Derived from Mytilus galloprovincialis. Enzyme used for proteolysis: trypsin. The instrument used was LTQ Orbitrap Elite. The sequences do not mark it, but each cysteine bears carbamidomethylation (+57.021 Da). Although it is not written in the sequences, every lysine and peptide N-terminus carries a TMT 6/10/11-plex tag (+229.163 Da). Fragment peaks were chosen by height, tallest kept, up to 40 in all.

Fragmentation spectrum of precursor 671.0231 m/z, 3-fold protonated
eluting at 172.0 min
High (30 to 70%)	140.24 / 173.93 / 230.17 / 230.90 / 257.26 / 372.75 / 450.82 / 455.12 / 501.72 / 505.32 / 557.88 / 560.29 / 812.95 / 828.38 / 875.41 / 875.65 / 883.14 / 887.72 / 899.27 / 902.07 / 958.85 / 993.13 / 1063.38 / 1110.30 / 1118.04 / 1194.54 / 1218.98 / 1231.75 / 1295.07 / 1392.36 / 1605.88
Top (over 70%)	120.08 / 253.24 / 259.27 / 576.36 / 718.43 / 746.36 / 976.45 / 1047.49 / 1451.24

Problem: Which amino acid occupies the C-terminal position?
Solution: K, that is, lysine.

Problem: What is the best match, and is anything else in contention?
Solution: QSDWETAFVAAAEK
Reliability: 0.99
Close rivals: none

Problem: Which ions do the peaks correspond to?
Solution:
505.32 y2
576.36 y3
718.43 y5
560.29 b3
746.36 b4
875.41 b5
976.45 b6
1047.49 b7
1194.54 b8
120.08 imm F
230.17 tag ion

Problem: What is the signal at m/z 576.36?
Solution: The ion at m/z 576.36 is y3, corresponding to the last 3 residues (AEK), charge 1+.

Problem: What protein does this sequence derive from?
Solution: NADH-ubiquinone oxidoreductase 75 kDa subunit, mitochondrial (MGAL_10B061494, A0A8B6H6W6), residues 410 to 423.

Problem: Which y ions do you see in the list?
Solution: y2, y3 and y5.

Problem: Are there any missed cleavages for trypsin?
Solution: None.